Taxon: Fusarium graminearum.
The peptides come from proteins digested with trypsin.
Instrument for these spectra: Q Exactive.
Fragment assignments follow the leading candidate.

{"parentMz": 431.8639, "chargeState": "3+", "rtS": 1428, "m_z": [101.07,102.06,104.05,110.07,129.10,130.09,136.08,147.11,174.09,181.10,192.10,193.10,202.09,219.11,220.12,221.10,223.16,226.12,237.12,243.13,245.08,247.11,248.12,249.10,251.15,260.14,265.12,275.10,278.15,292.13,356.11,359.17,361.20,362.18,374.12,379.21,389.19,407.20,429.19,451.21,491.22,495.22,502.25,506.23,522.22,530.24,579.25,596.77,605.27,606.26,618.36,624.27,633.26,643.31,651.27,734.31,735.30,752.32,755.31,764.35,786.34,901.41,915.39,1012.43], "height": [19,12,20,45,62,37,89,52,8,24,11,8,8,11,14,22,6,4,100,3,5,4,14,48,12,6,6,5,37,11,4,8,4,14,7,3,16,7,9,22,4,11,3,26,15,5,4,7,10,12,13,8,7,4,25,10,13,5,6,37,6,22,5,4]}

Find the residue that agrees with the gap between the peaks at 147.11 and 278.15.
Gap of 131.04 observed, consistent with residue mass 131.04 for methionine (M).

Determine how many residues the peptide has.
It has 10 residues.

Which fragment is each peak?
| m/z | ion |
|---|---|
| 147.11 | y1 |
| 278.15 | y2 |
| 407.20 | y3 |
| 522.22 | y4 |
| 651.27 | y5 |
| 764.35 | y6 |
| 901.41 | y7 |
| 451.21 | y7(2+) |
| 596.77 | y9(2+) |
| 265.12 | b2 |
| 530.24 | b4 |
| 129.10 | y1-H2O |
| 130.09 | y1-NH3 |
| 260.14 | y2-H2O |
| 389.19 | y3-H2O |
| 633.26 | y5-H2O |
| 506.23 | y8-H2O(2+) |
| 247.11 | b2-H2O |
| 237.12 | a2 |
| 502.25 | a4 |
| 223.16 | internal HL-CO |
| 243.13 | internal LE |
| 245.08 | internal ED |
| 251.15 | internal HL |
| 292.13 | internal YQ |
| 356.11 | internal EDE-H2O |
| 374.12 | internal EDE |
| 379.21 | internal QHL |
| 429.19 | internal YQH |
| 495.22 | internal HLED |
| 101.07 | imm. Q |
| 102.06 | imm. E |
| 104.05 | imm. M |
| 110.07 | imm. H |
| 136.08 | imm. Y |

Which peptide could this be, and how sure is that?
TYQHLEDEMK
Estimated confidence: 0.99
Lower-ranked matches: none

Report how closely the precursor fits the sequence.
Calculated m/z 431.8642 implies an error of -0.6 ppm.

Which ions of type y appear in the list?
y1, y2, y3, y4, y5, y6, y7 and y9.